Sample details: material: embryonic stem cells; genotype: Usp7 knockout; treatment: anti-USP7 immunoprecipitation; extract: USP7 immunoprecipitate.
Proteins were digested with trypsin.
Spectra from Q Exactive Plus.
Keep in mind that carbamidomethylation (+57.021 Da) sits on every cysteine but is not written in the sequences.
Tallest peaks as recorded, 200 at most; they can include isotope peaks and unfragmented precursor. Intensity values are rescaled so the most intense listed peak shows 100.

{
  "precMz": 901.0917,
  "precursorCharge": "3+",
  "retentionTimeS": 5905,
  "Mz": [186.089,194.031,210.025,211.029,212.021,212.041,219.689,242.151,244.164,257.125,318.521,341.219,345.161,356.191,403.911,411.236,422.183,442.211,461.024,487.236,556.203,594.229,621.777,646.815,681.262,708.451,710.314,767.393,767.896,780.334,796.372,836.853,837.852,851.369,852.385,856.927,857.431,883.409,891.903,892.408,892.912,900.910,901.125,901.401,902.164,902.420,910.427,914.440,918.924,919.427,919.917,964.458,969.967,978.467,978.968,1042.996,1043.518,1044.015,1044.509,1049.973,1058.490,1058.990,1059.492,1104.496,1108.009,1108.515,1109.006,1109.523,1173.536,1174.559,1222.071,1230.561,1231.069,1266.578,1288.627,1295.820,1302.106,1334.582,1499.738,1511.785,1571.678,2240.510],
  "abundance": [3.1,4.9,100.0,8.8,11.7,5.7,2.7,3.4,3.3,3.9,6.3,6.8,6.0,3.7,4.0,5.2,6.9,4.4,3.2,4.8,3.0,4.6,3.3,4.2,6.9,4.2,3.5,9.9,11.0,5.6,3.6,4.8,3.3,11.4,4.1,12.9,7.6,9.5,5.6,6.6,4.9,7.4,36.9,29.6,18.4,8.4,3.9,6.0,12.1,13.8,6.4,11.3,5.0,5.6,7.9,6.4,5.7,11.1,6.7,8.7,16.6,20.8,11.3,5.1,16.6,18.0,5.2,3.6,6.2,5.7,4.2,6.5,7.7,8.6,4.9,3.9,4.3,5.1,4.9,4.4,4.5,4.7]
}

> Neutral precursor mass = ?
2700.253 Da, from (m/z − 1.00728) × 3.

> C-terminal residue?
Arginine (R).

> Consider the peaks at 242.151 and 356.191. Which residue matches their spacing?
The residue matching the gap of 114.040 is asparagine (N), residue mass 114.043.

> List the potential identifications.
1. VAANMVCQDGRPNPNILAVSGDSCR (prob. 99%)

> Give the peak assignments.
242.151: b3, 257.125: int(AAN), 341.219: int(NIL), 345.161: int(NMV), 356.191: b4, 422.183: y3, 487.236: b5, 594.229: y5, 681.262: y6, 780.334: y7, 851.369: y8, 856.927: y16++, 857.431: y16++ isotope, 914.440: y17++, 964.458: y9, 969.967: y18-NH3++, 978.467: y18++, 978.968: y18++ isotope, 1049.973: y19-NH3++, 1058.490: y19++, 1058.990: y19++ isotope, 1059.492: y19++ 2nd isotope, 1108.009: y20++, 1108.515: y20++ isotope, 1173.536: y21++, 1174.559: y11-NH3, 1222.071: y22-NH3++, 1230.561: y22++, 1231.069: y22++ isotope, 1288.627: y12, 1499.738: y14

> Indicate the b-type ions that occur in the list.
b3, b4 and b5.

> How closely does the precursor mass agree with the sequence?
Against the calculated m/z of 901.0916, the error is +0.1 ppm.

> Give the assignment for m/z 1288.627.
It is y12 at m/z 1288.627: the last 12 residues (PNILAVSGDSCR), charge 1+.